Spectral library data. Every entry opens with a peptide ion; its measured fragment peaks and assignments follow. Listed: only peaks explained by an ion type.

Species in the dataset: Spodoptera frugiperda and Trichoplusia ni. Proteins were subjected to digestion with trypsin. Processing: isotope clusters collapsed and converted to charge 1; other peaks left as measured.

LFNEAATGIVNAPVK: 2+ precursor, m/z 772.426
<peaks>
(120.081, 338) "immonium F"
(147.113, 97) "y1"
(158.091, 54) "int. NA-CO"
(186.088, 80) "int. NA"
(197.128, 80) "int. PV"
(216.099, 83) "int. NE-CO"
(226.081, 55) "int. NE-H2O"
(233.166, 373) "a2"
(244.093, 419) "int. NE"
(261.159, 243) "b2"
(262.119, 88) "int. FN"
(285.156, 106) "int. VNA"
(315.131, 271) "int. NEA"
(343.234, 556) "y3"
(414.267, 70) "y4"
(487.219, 82) "b4-NH3"
(504.246, 93) "b4"
(528.309, 99) "y5"
(627.385, 172) "y6"
(797.488, 578) "y8"
(898.537, 747) "y9"
(969.579, 1000) "y10"
(1040.606, 742) "y11"
(1169.661, 94) "y12"
(1283.697, 213) "y13"
</peaks>
Match confidence: high, 99%

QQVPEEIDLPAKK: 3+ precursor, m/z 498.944
<peaks>
(129.102, 244) "y1-H2O"
(130.086, 64) "y1-NH3"
(147.113, 119) "y1"
(169.097, 67) "int. PA"
(199.108, 118) "int. PE-CO"
(200.139, 70) "int. AK"
(201.123, 61) "int. ID-CO"
(222.152, 70) "y4(2+)"
(227.103, 185) "int. PE"
(229.118, 83) "int. ID"
(239.114, 118) "b2-H2O"
(240.098, 375) "b2-NH3"
(257.125, 107) "b2"
(275.208, 146) "y2"
(278.694, 27) "y5(2+)"
(297.192, 247) "int. PAK"
(326.171, 26) "int. VPE"
(338.137, 24) "int. PEE-H2O"
(338.182, 293) "b3-H2O"
(339.163, 101) "b3-NH3"
(346.245, 69) "y3"
(356.145, 329) "int. PEE"
(356.193, 230) "b3"
(410.280, 22) "int. LPAK"
(425.289, 27) "y4-H2O"
(443.298, 1000) "y4"
(469.228, 22) "int. PEEI"
(556.381, 313) "y5"
(561.317, 26) "y10-H2O(2+)"
(564.274, 197) "b5-H2O"
(582.289, 86) "b5"
(584.257, 259) "int. PEEID"
(619.853, 69) "y11(2+)"
(671.409, 724) "y6"
(693.320, 448) "b6-H2O"
(697.341, 25) "int. PEEIDL"
(711.328, 214) "b6"
(784.492, 271) "y7"
(913.533, 336) "y8"
(921.436, 223) "b8-H2O"
(1042.572, 136) "y9"
(1139.631, 871) "y10"
</peaks>
Match confidence: high, 99%

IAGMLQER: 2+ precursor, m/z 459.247
<peaks>
(157.134, 194) "a2"
(158.092, 13) "y1-NH3"
(175.119, 112) "y1"
(185.129, 118) "b2"
(242.150, 89) "b3"
(415.192, 13) "y3-NH3"
(432.219, 55) "y3"
(545.303, 169) "y4"
(676.348, 52) "y5"
(733.367, 1000) "y6"
(804.404, 776) "y7"
</peaks>
Match confidence: high, 99%

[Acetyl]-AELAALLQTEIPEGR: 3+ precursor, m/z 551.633
<peaks>
(243.097, 429) "b2"
(256.166, 144) "int. LAA"
(356.182, 388) "b3"
(427.221, 123) "b4"
(458.234, 1000) "y4"
(498.260, 163) "b5"
(571.323, 269) "y5"
(700.367, 186) "y6"
(801.407, 511) "y7"
(929.478, 238) "y8"
</peaks>
Match confidence: high, 99%

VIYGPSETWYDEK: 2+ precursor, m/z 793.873
<peaks>
(127.087, 31) "int. GP-CO"
(129.102, 24) "y1-H2O"
(136.076, 353) "immonium Y"
(147.113, 25) "y1"
(155.082, 24) "int. GP"
(157.098, 20) "int. PS-CO"
(185.092, 58) "int. PS"
(185.165, 754) "a2"
(213.160, 414) "b2"
(221.092, 56) "int. YG"
(242.114, 16) "int. GPS"
(258.146, 100) "y2-H2O"
(276.156, 129) "y2"
(288.135, 26) "int. TW"
(296.126, 21) "int. PSE-H2O"
(314.136, 19) "int. PSE"
(371.155, 16) "int. GPSE"
(391.183, 125) "y3"
(415.184, 49) "int. PSET"
(433.247, 40) "b4"
(520.223, 28) "y8-H2O(2+)"
(554.247, 246) "y4"
(566.226, 19) "int. TWYD"
(597.263, 25) "y10-H2O(2+)"
(606.268, 52) "y10(2+)"
(740.329, 318) "y5"
(764.329, 53) "int. PSETWY"
(841.374, 355) "y6"
(970.416, 114) "y7"
(1039.436, 46) "y8-H2O"
(1057.443, 307) "y8"
(1154.500, 1000) "y9"
(1193.515, 91) "y10-H2O"
(1211.521, 857) "y10"
(1374.587, 770) "y11"
</peaks>
Match confidence: high, 99%